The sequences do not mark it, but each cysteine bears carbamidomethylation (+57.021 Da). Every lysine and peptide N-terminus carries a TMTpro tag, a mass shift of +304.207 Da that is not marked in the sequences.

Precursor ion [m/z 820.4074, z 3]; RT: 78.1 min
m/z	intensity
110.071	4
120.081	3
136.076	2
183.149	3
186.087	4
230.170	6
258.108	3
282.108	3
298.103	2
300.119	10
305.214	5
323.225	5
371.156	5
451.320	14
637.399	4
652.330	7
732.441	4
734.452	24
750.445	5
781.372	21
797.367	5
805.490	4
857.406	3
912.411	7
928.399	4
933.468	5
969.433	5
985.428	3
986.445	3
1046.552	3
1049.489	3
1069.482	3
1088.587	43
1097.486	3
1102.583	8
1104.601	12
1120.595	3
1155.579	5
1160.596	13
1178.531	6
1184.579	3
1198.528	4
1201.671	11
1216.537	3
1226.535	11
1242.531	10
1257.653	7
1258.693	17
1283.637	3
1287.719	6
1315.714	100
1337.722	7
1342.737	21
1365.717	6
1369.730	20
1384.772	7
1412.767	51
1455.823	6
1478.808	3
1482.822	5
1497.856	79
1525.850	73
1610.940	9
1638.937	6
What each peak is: y1 = 451.320, y2 = 637.399, y3 = 734.452, y4 = 805.490, y7 = 1104.601, b3 = 652.330, b4 = 781.372, b5 = 928.399, b6 = 985.428, b8 = 1242.531, b7-CH4SO = 1049.489, b8-CH4SO = 1178.531, cleaved tag = 305.214
Matches:
1. TMDEM(+15.99)GQEIPSDAPWK (90%)
PTMs: oxidation on M5
Elemental formula: C94[13C]14H169N21[15N]4O35S2
Calculated monoisotopic mass: 2458.2005 Da
Explained intensity: 16%
Cleavages seen: 10 of 15
Protein match: Amine oxidase [flavin-containing] B (Maob, P19643)
Location: 121-136
Organism: Rattus norvegicus
Neutral mass: 2458.200 Da
Residues whose order the peaks leave open: T1-D3, Q7-E8, P10-D12

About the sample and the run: Organism(s): Rattus norvegicus. Experimental condition: material: hippocampus; time: young adult (8 weeks old at start); tmt mix: ethanol gavage and water gavage rats; fraction: 18. The enzyme used for digestion was trypsin. Data acquired on Q Exactive HF.